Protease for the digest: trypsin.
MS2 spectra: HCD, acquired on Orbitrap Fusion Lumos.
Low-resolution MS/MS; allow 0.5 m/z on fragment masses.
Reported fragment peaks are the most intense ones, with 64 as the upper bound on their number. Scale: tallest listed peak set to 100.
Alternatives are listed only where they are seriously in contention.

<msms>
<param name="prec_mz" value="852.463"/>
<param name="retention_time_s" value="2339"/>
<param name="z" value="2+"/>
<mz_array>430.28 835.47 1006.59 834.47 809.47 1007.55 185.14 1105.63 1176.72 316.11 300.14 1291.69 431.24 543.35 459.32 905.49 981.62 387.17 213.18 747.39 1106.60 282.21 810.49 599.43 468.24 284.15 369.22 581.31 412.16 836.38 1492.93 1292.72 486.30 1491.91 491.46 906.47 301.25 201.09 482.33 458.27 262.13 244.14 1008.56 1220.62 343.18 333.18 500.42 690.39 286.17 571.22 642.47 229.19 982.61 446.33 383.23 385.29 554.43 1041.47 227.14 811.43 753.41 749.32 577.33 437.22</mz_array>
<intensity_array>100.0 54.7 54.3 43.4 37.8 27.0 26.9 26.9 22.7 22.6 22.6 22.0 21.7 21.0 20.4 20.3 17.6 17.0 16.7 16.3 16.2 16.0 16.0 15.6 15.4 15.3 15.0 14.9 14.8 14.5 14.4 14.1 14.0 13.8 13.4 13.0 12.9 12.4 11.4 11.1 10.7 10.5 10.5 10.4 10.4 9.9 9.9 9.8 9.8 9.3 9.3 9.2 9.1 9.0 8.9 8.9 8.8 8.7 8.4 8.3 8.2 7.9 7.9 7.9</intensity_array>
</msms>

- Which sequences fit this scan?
    LVSLDAVTASGFLPADK | 0.99

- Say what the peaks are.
  430.28 = y4, 1006.59 = y10, 834.47 = y8, 1007.55 = y10 isotope, 185.14 = a2, 1105.63 = y11, 1176.72 = y12, 300.14 = b3, 1291.69 = y13, 431.24 = y4 isotope, 543.35 = y5, 905.49 = y9, 213.18 = b2, 747.39 = y7, 1106.60 = y11 isotope, 282.21 = b3-H2O, 599.43 = b6, 581.31 = b6-H2O, 1492.93 = y15 isotope, 1292.72 = y13 isotope, 1491.91 = y15, 906.47 = y9 isotope, 262.13 = y2, 244.14 = y2-H2O, 333.18 = y3, 500.42 = a5, 690.39 = y6, 385.29 = a4

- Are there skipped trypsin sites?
  No missed cleavages.

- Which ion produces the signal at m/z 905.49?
  The peak at m/z 905.49 is the ion y9, which here means the last 9 residues (ASGFLPADK), charge 1+.

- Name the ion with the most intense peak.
  Ion: y4. m/z: 430.28. Corresponds to the last 4 residues (PADK), charge 1+.

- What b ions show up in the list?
  b2, b3 and b6.